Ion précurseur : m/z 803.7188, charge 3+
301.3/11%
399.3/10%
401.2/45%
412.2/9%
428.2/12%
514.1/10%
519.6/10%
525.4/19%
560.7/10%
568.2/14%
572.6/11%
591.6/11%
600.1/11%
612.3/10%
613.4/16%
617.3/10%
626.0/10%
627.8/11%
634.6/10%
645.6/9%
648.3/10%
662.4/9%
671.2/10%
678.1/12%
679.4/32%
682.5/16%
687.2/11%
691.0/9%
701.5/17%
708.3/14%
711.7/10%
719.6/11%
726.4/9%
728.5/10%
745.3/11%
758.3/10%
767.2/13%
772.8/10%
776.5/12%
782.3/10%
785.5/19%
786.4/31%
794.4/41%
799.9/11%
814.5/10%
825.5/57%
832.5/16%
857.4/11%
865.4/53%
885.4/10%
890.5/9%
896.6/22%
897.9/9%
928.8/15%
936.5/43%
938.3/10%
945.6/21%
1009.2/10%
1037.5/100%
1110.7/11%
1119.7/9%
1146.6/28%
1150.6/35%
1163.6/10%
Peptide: STTSAAEALANELITAADYDPER (confident, 99%)
Elemental formula: C101H161N27O41; Cleavages seen: 10 of 22; Precursor neutral mass: 2408.135 Da
Annotation: {"y3+": 401.2, "b7+": 648.3, "b14-H2O++": 678.1, "y5+": 679.4, "y6+": 794.4, "b9+": 832.5, "y7+": 865.4, "y8+": 936.5, "y9+": 1037.5, "b12+": 1146.6, "y10+": 1150.6}

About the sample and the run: Sample details: run type: fraction series; organism: Candidatus Nanohaloarchaeum antarcticus with Halorubrum lacusprofundi (enrichment co-culture); material: cells (whole cell protein extract); extract: SDS-PAGE gel slice, in-gel trypsin digest; fraction: gel slice 175-315 kDa. Protease used: trypsin. Acquisition instrument: Orbitrap Fusion Lumos. The fragment scans are low resolution (about ±0.5 m/z).